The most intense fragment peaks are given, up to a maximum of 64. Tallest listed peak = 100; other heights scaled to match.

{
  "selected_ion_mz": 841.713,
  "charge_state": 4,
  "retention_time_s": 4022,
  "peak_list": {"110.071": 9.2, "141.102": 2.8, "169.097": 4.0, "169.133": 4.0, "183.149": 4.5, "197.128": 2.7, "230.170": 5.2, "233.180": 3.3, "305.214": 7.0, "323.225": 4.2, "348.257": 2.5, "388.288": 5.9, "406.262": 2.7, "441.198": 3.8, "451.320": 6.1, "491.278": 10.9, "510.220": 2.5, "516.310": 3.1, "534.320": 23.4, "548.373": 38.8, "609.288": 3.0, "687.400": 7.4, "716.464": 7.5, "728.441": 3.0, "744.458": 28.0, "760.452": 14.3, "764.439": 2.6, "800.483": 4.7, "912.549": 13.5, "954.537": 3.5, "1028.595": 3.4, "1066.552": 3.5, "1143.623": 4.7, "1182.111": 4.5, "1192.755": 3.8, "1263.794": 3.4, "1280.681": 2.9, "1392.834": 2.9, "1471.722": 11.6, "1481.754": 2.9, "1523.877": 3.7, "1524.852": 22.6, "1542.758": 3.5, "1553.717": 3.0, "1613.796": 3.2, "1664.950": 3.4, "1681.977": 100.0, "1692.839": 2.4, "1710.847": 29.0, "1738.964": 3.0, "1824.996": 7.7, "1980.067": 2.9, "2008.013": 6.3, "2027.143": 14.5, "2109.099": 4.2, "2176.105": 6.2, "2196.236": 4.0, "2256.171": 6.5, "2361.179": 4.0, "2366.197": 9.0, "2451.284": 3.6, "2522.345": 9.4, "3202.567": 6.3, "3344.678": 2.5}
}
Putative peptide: [TMTpro]-TQPIPAPVEDSVSNTMEAK[TMTpro]PDPK[TMTpro]
Reliability: 99%
Modifications: a TMTpro tag on the N-terminus, a TMTpro tag on K19 and a TMTpro tag on K23
Explained intensity: 33%
Backbone bonds with an ion: 13 of 22
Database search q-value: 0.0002
Source protein: Cytoskeleton-associated protein 5 (Ckap5, A0A8I6ALB1)
Species: Rattus norvegicus
Observed mass: 3362.823 Da
Stretches of unproven order: P3-I4, P5-A6, P7-V8, E9-S13, N14-T15, P20-D21
Marked peaks:
451.320 → y1 +K[TMTpro]
548.373 → y2 +P
760.452 → y4 +PD
1192.755 → y5 +K[TMTpro]
1263.794 → y6 +A
1392.834 → y7 +E
1523.877 → y8 +M
1738.964 → y10 +NT
2256.171 → y15
406.262 → b1 +[TMTpro]-T
534.320 → b2 +Q
744.458 → b4 +PI
912.549 → b6 +PA
2109.099 → y14-H2O
516.310 → b2-H2O
716.464 → a4
441.198 → internal PVED
609.288 → internal PAPVED
305.214 → tag ion

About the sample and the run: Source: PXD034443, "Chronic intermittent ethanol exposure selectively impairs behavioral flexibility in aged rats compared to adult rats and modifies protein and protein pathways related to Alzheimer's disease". Species sampled: Rattus norvegicus. Sample conditions: material: hippocampus; time: aged (70 weeks old at start); tmt mix: ethanol gavage and water gavage rats; fraction: 22. Proteins were proteolysed with trypsin. The mass spectrometer was Q Exactive HF.